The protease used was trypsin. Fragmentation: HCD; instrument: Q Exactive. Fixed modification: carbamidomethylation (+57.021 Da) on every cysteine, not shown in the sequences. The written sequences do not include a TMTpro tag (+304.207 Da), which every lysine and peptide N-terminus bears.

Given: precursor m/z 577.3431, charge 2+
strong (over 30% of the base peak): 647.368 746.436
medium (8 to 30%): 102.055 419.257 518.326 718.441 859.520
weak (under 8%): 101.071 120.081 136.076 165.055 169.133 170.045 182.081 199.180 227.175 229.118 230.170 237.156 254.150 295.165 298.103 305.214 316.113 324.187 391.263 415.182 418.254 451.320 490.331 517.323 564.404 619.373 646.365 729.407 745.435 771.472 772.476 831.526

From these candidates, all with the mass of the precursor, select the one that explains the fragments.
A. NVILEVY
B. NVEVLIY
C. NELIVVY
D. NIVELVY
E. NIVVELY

NVEVLIY, candidate B. The matched b and y ions number 3 for A, 7 for B, 2 for C, 2 for D and 4 for E.

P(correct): 99%
Assignments: b(3)+ = 647.368, b(4)+ = 746.436, b(2)+ = 518.326, b(1)+ = 419.257, b(5)+ = 859.520, a(4)+ = 718.441, imm(E) = 102.055, imm(Y) = 136.076, a(3)+ = 619.373, y(1)+ = 182.081, a(2)+ = 490.331, int LI-CO = 199.180, y(2)+ = 295.165, whole tag = 305.214, a(5)+ = 831.526, a(1)+ = 391.263, b(4)-NH3+ = 729.407, int LI = 227.175, int VE = 229.118